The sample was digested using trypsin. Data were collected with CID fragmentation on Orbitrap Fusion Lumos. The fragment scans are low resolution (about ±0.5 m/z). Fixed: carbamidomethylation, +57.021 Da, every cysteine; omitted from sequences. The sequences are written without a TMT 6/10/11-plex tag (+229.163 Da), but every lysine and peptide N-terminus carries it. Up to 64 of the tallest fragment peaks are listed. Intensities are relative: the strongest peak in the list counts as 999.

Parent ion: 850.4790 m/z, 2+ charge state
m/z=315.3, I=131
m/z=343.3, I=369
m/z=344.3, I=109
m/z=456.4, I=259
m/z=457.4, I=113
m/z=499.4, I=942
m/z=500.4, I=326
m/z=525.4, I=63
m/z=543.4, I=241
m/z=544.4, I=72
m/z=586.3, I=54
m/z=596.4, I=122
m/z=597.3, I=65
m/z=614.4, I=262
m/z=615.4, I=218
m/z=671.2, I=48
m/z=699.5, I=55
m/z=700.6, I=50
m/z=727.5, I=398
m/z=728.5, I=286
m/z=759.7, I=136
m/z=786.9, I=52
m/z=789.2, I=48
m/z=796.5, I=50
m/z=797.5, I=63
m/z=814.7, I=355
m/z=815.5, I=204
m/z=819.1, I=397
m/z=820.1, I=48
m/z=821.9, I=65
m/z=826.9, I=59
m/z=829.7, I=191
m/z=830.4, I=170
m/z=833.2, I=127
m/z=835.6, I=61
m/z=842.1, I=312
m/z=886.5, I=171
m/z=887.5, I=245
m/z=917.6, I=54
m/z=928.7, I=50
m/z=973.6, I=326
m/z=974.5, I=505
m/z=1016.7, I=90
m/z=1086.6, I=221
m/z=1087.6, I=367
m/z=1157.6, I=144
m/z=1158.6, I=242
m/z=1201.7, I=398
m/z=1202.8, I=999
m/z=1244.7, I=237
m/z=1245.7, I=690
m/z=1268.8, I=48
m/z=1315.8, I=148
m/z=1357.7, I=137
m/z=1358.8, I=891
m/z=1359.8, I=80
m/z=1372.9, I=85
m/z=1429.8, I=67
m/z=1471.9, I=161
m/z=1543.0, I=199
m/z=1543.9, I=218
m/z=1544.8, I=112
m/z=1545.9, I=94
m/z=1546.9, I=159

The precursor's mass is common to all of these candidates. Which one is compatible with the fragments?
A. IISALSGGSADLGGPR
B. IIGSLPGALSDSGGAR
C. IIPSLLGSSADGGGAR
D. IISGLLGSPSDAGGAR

Answer: A

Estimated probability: 99%
Marked peaks:
315.3 → a1
343.3 → b1
456.4 → b2
499.4 → y5
500.4 → y5 isotope
525.4 → b3-H2O
543.4 → b3
544.4 → b3 isotope
586.3 → a4
596.4 → y6-H2O or b4-H2O
614.4 → b4 or y6
699.5 → a5
727.5 → b5
796.5 → b6-H2O
797.5 → b6-NH3
814.7 → b6
815.5 → b6 isotope
886.5 → y10
928.7 → b8
973.6 → y11
1086.6 → y12
1157.6 → y13
1201.7 → b11
1244.7 → y14
1357.7 → y15